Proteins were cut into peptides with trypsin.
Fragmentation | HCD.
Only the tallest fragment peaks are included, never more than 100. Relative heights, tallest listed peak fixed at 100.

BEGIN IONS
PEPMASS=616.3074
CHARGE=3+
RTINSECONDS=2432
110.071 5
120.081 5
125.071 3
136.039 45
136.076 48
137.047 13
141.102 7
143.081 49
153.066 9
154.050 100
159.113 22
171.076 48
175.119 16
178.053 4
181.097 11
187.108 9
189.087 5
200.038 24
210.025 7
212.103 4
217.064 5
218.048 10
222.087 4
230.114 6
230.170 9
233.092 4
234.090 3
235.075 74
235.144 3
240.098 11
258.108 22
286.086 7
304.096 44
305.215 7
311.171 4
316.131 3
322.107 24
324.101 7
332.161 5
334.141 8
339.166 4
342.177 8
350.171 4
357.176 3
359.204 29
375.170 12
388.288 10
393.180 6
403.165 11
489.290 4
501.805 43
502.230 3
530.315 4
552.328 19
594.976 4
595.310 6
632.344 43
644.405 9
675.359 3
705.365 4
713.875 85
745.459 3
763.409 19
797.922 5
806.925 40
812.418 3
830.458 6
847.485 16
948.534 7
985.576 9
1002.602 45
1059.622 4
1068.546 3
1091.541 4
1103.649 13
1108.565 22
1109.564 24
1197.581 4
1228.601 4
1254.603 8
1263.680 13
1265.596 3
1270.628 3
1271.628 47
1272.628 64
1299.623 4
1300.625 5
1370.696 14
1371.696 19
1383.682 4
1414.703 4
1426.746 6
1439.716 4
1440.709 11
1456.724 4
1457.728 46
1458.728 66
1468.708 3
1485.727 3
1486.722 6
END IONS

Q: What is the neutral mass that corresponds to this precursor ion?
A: The expression (m/z − 1.00728) × 3 evaluates to 1845.900 Da.

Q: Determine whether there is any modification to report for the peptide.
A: Yes. To report: oxidation on M2, carbamidomethylation on C6 and a TMTpro tag on K10.

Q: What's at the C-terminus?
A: That is arginine (R).

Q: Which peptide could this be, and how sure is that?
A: SM[Oxidation]SVYC[Carbamidomethyl]TPNK[TMTpro]PSR
Confidence: 99%

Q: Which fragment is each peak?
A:
m/z 136.076: imm. Y
m/z 171.076: b2-64
m/z 175.119: y1
m/z 217.064: b2-18
m/z 235.075: b2
m/z 258.108: b3-64
m/z 304.096: b3-18
m/z 305.215: tag ion
m/z 316.131: int. M[Oxidation]SV-18
m/z 322.107: b3
m/z 332.161: int. SVY-18
m/z 334.141: int. M[Oxidation]SV
m/z 342.177: y3-17
m/z 350.171: int. SVY
m/z 357.176: b4-64
m/z 359.204: y3
m/z 403.165: b4-18
m/z 501.805: y6^2
m/z 552.328: y7^2
m/z 594.976: prec-64^3
m/z 595.310: prec-64^3 iso1
m/z 632.344: y8^2
m/z 644.405: int. PNK[TMTpro]
m/z 705.365: y9-17^2
m/z 713.875: y9^2
m/z 763.409: y10^2
m/z 797.922: y11-18^2
m/z 806.925: y11^2
m/z 985.576: y6-17
m/z 1002.602: y6
m/z 1103.649: y7
m/z 1263.680: y8
m/z 1426.746: y9

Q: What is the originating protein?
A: Sarcoplasmic/endoplasmic reticulum calcium ATPase 2 (Atp2a2, O55143, Mus musculus), residues 493 to 505.